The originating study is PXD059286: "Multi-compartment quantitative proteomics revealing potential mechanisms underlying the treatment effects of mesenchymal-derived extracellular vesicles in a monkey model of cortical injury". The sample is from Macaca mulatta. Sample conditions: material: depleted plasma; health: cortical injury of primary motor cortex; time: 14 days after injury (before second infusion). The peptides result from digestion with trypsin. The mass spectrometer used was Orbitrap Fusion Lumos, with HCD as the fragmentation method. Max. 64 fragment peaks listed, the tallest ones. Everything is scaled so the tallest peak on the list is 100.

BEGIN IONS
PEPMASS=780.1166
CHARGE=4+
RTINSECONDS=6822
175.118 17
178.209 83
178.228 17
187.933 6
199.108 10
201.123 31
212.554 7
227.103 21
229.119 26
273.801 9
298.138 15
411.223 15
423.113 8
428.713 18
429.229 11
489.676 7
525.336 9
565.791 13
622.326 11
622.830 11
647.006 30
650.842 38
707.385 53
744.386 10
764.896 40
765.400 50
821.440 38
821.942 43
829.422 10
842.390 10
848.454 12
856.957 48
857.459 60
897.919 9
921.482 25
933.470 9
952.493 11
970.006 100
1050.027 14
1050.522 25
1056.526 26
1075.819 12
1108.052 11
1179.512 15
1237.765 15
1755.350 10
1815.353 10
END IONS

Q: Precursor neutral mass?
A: The value is 3116.437 Da, the product of (m/z − 1.00728) and 4.

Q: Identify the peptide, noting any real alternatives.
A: EVVTSEDGSDC[Carbamidomethyl]PEAIDLGIGTLDEFRHR
Reliability: 99%

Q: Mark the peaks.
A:
175.118	y1
199.108	internal-PE-28
201.123	a2
227.103	internal-PE
229.119	b2
298.138	internal-PEA
411.223	b4-18
429.229	b4
565.791	y9(2+)
622.326	y10(2+)
622.830	y10(2+) iso1
647.006	y17(3+)
650.842	y11(2+)
707.385	y12(2+)
744.386	y5
764.896	y13(2+)
765.400	y13(2+) iso1
821.440	y14(2+)
821.942	y14(2+) iso1
842.390	y6-17
848.454	y15-17(2+)
856.957	y15(2+)
857.459	y15(2+) iso1
921.482	y16(2+)
970.006	y17(2+)
1050.027	y18(2+)
1050.522	y18(2+) iso1
1056.526	y8-17

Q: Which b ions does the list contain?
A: b2 and b4.

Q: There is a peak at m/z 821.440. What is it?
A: The peak at m/z 821.440 is the ion y14(2+), which here means the last 14 residues (IDLGIGTLDEFRHR), charge 2+.

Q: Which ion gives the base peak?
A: m/z 970.006 is y17(2+): the last 17 residues (PEAIDLGIGTLDEFRHR), charge 2+.